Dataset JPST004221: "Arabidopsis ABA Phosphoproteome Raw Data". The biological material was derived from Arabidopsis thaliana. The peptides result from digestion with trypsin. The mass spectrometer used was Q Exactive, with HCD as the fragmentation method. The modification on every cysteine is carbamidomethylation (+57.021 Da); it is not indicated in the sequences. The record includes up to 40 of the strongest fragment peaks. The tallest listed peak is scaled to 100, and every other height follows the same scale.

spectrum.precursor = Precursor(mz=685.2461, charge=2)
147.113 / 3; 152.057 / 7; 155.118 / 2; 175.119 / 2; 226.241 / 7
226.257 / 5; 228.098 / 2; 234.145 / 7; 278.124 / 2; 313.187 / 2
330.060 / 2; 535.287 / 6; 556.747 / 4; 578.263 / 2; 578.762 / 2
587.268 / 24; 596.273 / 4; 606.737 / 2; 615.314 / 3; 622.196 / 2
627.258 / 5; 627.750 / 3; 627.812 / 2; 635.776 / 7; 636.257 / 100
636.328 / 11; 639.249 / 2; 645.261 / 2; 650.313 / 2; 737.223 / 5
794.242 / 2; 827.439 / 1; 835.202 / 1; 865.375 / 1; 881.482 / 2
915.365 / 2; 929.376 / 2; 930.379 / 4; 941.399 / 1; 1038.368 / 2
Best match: S(+79.97)RNS(+79.97)DDGPFSK (99%)
Modifications: phosphorylation on S1 and phosphorylation on S4
Elemental formula: C49H78N16O26P2
Precursor mass error: +2.0 ppm
Protein: Casein kinase 1-like protein 7 (CKL7, Q9FFH8)
Protein positions: 363-373
Species: Arabidopsis thaliana
Neutral mass: 1368.478 Da
Stretches of unproven order: S1-D5, G7-F9
Peak labels: y1 = 147.113 | y2 = 234.145 | y5 = 535.287 | b5-H3PO4 = 622.196 | p-H3PO4^2 = 636.257 | y6 = 650.313 | b6-H3PO4 = 737.223 | b7-H3PO4 = 794.242 | b6 = 835.202 | b9-H3PO4 = 1038.368